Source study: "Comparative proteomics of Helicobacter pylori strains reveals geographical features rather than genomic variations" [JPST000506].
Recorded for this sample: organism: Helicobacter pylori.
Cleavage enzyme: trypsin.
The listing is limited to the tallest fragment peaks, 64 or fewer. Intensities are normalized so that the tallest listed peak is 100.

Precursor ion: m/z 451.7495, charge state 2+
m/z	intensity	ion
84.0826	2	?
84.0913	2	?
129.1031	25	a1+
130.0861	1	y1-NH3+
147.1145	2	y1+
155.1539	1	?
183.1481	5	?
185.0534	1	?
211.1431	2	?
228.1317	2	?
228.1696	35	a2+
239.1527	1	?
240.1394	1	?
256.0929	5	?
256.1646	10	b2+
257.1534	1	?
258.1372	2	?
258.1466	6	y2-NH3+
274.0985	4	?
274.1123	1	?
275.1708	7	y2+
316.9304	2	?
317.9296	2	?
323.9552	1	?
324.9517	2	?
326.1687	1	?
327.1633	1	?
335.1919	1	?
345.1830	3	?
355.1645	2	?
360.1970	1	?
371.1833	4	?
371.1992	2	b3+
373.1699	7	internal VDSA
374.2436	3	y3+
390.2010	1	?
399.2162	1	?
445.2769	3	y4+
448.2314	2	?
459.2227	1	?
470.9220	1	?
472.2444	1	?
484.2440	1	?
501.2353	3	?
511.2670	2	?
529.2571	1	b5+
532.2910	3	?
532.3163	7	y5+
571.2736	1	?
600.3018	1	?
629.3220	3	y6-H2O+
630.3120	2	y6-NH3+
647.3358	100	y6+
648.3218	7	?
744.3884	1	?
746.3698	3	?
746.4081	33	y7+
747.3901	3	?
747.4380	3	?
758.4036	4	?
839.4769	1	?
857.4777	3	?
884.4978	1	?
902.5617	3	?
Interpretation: [Carbamidomethyl]-VVDSAVQK
Confidence in the match: fair
Lower-ranked matches: none
Precursor neutral mass: 901.484 Da